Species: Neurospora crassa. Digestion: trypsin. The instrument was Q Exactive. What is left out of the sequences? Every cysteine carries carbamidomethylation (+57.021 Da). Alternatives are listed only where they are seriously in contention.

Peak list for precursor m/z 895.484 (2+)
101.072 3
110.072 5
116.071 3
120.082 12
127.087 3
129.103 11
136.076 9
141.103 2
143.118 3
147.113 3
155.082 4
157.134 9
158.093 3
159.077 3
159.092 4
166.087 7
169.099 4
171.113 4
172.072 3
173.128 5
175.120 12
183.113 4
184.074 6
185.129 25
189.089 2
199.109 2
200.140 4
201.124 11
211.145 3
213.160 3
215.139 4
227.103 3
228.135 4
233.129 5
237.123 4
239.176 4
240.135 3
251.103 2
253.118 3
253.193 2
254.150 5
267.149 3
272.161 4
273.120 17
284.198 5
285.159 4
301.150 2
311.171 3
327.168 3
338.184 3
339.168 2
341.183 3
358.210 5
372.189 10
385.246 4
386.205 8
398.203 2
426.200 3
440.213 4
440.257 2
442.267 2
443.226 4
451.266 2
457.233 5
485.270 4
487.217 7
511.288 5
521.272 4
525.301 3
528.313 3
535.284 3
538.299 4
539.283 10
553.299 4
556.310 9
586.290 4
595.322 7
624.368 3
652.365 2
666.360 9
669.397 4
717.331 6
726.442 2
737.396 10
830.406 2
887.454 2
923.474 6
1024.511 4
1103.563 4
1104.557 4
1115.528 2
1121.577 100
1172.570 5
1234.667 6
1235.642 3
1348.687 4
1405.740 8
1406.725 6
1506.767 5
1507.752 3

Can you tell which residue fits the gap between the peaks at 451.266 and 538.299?
The peaks are 87.033 apart, matching serine (S) with residue mass 87.032.

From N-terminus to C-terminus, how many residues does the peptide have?
Peptide length = 17 residues.

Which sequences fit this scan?
IAVTGNIPTWAAGSLYR (0.99)

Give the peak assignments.
175.120: y1+, 338.184: y2+, 451.266: y3+, 538.299: y4+, 595.322: y5+, 666.360: y6+, 737.396: y7+, 923.474: y8+, 1024.511: y9+, 1121.577: y10+, 1234.667: y11+, 1405.740: y13+, 1506.767: y14+, 185.129: b2+, 284.198: b3+, 385.246: b4+, 442.267: b5+, 556.310: b6+, 669.397: b7+, 158.093: y1-NH3+, 521.272: y4-NH3+, 1103.563: y10-H2O+, 1104.557: y10-NH3+, 539.283: b6-NH3+, 652.365: b7-NH3+, 1235.642: b13-NH3+, 157.134: a2+, 528.313: a6+, 143.118: internal-AV-CO, 159.077: internal-TG, 171.113: internal-AV, 172.072: internal-GN, 173.128: internal-VT-CO, 183.113: internal-VT-H2O, 199.109: internal-PT, 200.140: internal-NI-CO, 201.124: internal-VT, 211.145: internal-IP, 228.135: internal-NI, 254.150: internal-AVT-H2O, 272.161: internal-AVT, 273.120: internal-TGN, 285.159: internal-GNI, 372.189: internal-VTGN, 386.205: internal-TGNI, 136.076: Y immonium, 159.092: W immonium

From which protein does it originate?
Carotenoid dioxygenase (cao-2, A7UXI1), residues 60 to 76.

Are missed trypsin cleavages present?
The peptide contains none.

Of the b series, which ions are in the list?
b2, b3, b4, b5, b6 and b7.

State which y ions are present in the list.
y1, y2, y3, y4, y5, y6, y7, y8, y9, y10, y11, y13 and y14.